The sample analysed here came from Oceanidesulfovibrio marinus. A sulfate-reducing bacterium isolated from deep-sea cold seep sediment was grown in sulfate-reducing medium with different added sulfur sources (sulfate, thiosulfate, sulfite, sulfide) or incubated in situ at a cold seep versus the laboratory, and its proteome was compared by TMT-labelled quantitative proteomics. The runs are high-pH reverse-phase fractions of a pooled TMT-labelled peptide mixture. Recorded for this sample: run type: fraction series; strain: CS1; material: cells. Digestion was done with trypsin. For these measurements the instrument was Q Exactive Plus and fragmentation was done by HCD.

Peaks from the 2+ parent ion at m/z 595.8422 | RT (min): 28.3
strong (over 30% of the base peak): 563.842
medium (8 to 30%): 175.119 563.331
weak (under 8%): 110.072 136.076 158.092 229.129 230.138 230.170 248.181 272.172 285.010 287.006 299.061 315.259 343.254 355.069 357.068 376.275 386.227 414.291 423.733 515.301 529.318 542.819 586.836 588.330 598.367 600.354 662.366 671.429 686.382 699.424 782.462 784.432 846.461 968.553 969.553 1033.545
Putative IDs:
1. [TMT6plex]-LADAVM[Oxidation]VAR, 99%
Molecular formula: C48[13C]4H92N13[15N]O15S; Calculated monoisotopic mass: 1189.6692 Da; Mass error: +0.6 ppm; Matched intensity: 78%; Bond coverage: 7 of 8; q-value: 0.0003; Stretches of unproven order: V7-A8
Fragment annotation: 158.092 y1-NH3, 175.119 y1, 229.129 y2-NH3, 230.170 cleaved tag, 315.259 a1, 343.254 b1, 414.291 b2, 529.318 b3, 563.842 prec-CH4SO²⁺, 586.836 prec-H2O²⁺, 598.367 y6-CH4SO, 600.354 b4, 662.366 y6, 671.429 a5, 699.424 b5, 782.462 b6-CH4SO, 784.432 y8-CH4SO, 846.461 b6